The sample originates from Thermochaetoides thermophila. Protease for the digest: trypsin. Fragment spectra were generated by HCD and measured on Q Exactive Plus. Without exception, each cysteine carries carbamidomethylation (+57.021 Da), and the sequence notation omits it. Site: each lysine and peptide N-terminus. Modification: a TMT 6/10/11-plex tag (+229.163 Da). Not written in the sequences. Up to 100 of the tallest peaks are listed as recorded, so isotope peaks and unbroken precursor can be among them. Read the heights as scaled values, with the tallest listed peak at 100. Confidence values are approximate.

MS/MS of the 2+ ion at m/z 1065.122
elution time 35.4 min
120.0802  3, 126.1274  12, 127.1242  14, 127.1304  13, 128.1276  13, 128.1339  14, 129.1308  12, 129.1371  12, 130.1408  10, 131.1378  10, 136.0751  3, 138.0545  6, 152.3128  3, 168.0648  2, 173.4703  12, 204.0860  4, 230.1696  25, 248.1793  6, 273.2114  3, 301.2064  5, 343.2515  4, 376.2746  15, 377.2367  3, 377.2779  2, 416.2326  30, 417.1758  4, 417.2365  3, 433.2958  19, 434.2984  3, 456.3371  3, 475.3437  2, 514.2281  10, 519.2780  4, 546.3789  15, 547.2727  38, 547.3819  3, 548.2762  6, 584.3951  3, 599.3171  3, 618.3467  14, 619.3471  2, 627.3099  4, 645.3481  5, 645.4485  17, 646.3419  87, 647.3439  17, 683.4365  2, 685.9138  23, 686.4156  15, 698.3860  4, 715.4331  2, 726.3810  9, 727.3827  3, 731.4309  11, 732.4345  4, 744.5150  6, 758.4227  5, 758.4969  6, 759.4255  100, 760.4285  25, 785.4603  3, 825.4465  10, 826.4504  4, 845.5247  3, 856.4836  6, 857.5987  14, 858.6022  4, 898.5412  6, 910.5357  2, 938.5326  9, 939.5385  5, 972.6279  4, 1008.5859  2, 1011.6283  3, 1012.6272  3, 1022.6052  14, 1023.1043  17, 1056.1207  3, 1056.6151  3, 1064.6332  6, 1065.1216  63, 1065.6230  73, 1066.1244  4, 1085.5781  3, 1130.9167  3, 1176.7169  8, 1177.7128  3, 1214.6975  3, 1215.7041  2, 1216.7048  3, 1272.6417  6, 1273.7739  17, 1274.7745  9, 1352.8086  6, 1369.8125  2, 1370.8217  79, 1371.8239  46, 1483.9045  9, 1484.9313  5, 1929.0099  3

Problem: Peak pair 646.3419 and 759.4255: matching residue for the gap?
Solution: A residue mass of 113.0841, that of leucine or isoleucine (L/I), matches the observed gap of 113.0836.

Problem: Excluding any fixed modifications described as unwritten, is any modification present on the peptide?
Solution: None to report.

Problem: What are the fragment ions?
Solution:
y1 +K: 376.2746
y2 +G: 433.2958
y3 +L: 546.3789
y4 +V: 645.4485
y5 +V: 744.5150
y6 +L: 857.5987
y7 +D: 972.6279
y9 +GF: 1176.7169
y10 +P: 1273.7739
y11 +P: 1370.8217
y11++: 685.9138
y12 +L: 1483.9045
b1 +A: 301.2064
b2 +D: 416.2326
b3 +M: 547.2727
b4 +V: 646.3419
b5 +L: 759.4255
b6 +P: 856.4836
b10: 1272.6417
y11-H2O: 1352.8086
a1: 273.2114
a3: 519.2780
a4: 618.3467
a5: 731.4309
precursor-H2O++: 1056.1207
precursor++: 1065.1216
internal PGFD: 417.1758
internal PPGFD: 514.2281
internal PPGFDL: 627.3099
imm(F): 120.0802
intact tag: 230.1696
tag reporter: 126.1274
tag reporter: 127.1242
tag reporter: 127.1304
tag reporter: 128.1276
tag reporter: 128.1339
tag reporter: 129.1308
tag reporter: 129.1371
tag reporter: 130.1408
tag reporter: 131.1378
y1 isotope: 377.2779
b2 isotope: 417.2365
y2 isotope: 434.2984
y3 isotope: 547.3819
b3 isotope: 548.2762
a4 isotope: 619.3471
b4 isotope: 647.3439
y11++ isotope: 686.4156
a5 isotope: 732.4345
b5 isotope: 760.4285
y6 isotope: 858.6022
precursor-H2O++ isotope: 1056.6151
precursor++ isotope: 1065.6230
precursor++ 2nd isotope: 1066.1244
y9 isotope: 1177.7128
y10 isotope: 1274.7745
y11 isotope: 1371.8239

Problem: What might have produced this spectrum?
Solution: ADMVLPPGFDLVVLGK
Assignment confidence: high
Other contenders: none

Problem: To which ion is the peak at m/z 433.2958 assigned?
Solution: The peak at m/z 433.2958 is the ion y2, which here means the last 2 residues (GK), charge 1+.

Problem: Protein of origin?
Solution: SANT SWI3, ADA2, N-coR and TFIIIB'' DNA-binding domain-containing protein (CTHT_0012090, G0S124, Chaetomium thermophilum), residues 711 to 726.

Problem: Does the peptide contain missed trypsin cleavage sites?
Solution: Zero missed sites.

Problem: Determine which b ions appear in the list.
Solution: b1, b2, b3, b4, b5, b6 and b10.